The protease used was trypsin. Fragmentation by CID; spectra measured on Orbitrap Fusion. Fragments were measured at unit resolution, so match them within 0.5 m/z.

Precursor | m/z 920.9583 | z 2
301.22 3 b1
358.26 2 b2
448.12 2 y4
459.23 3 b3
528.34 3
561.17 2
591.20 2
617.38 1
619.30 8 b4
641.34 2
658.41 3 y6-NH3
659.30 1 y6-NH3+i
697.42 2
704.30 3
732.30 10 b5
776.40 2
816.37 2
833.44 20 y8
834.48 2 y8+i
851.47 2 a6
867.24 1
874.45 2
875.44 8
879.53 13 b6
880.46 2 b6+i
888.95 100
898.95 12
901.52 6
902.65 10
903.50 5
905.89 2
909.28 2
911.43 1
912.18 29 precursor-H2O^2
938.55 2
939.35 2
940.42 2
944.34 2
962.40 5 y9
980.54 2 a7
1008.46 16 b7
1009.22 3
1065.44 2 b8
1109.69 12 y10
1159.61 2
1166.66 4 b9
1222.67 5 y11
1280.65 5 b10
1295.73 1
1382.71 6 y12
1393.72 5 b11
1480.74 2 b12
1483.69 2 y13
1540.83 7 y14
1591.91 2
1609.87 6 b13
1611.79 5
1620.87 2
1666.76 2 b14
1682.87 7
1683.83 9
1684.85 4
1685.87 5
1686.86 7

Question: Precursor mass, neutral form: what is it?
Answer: M = (m/z − 1.00728) × 2 = 1839.902 Da.

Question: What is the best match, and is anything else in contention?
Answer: [+229.1629]-AGTC[+57.0215]IFEGTNLSEGR
Certainty: firm

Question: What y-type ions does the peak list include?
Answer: y4, y8, y9, y10, y11, y12, y13 and y14.

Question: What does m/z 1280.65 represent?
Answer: The peak at m/z 1280.65 is the ion b10, which here means the first 10 residues (AGTCIFEGTN), charge 1+.

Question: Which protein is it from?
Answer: Cell wall regulatory locus protein (PAPYR_3051, A0ABQ8UNN9), residues 293 to 307.

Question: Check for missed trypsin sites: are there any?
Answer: None present.